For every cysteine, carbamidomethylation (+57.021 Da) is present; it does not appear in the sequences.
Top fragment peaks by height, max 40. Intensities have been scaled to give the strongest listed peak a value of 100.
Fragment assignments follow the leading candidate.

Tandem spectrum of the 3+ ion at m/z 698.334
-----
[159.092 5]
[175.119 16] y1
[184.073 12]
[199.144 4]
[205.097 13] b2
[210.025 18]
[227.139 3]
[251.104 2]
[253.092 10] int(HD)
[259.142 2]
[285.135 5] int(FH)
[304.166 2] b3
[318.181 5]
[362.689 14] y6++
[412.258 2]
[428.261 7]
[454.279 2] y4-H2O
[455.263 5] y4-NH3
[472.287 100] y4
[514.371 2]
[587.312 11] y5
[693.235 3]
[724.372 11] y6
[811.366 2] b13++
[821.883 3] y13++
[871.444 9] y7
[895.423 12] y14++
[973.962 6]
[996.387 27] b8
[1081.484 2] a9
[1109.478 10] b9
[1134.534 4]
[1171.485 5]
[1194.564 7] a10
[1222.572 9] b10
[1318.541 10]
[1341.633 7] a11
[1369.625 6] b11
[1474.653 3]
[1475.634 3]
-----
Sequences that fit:
1. FGVFTCFDILFHDPTVR, carrying a sodium ion in place of a proton (+21.982 Da) at an undetermined site | 0.90
Taxon: Salmo salar; Neutral mass: 2091.980 Da

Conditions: Biological source: Salmo salar. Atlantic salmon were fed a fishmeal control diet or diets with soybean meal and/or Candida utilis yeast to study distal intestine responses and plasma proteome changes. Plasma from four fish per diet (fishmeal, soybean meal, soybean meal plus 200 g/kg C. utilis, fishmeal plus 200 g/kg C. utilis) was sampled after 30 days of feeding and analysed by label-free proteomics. Conditions of this sample: material: blood plasma. Cleaved with trypsin. The mass spectrometer was Q Exactive.